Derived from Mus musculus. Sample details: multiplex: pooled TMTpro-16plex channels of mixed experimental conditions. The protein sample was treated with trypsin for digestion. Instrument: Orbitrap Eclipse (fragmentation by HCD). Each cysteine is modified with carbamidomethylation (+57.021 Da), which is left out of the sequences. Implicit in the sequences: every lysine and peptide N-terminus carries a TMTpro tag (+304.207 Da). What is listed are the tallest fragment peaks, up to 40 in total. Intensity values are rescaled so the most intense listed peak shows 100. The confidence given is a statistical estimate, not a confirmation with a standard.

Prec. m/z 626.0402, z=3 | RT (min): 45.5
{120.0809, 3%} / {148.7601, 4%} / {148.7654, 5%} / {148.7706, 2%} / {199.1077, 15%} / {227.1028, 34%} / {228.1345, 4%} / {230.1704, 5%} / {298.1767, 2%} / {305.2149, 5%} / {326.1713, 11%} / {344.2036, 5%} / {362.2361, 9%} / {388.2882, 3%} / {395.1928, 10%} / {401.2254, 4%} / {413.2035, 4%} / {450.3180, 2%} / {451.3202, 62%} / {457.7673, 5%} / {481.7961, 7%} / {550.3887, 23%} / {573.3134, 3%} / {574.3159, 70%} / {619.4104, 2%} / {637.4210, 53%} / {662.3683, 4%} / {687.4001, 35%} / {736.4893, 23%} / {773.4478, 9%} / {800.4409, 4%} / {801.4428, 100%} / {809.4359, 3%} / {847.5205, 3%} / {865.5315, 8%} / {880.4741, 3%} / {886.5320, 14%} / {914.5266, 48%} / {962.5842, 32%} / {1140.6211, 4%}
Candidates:
- GPDINLPEVSVK, 0.99
Modifications: only the fixed ones; Molecular formula: C72[13C]14H144N16[15N]4O25; Matched intensity: 89%; Bond coverage: 10 of 11; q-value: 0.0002; Protein match: AHNAK nucleoprotein (Ahnak, E9Q616); Organism: Mus musculus; Neutral mass: 1875.099 Da; Order not shown by the fragments: P2-D3
Matched peaks: 199.1077 int. PE-CO, 227.1028 int. PE, 228.1345 int. IN, 305.2149 intact tag, 326.1713 int. PDI, 362.2361 b1, 413.2035 int. PEVS, 451.3202 y1, 481.7961 y6++, 550.3887 y2, 574.3159 b3, 619.4104 y3-H2O, 637.4210 y3, 687.4001 b4, 736.4893 y4, 773.4478 a5, 801.4428 b5, 847.5205 y5-H2O, 865.5315 y5, 886.5320 a6, 914.5266 b6, 962.5842 y6, 1140.6211 b8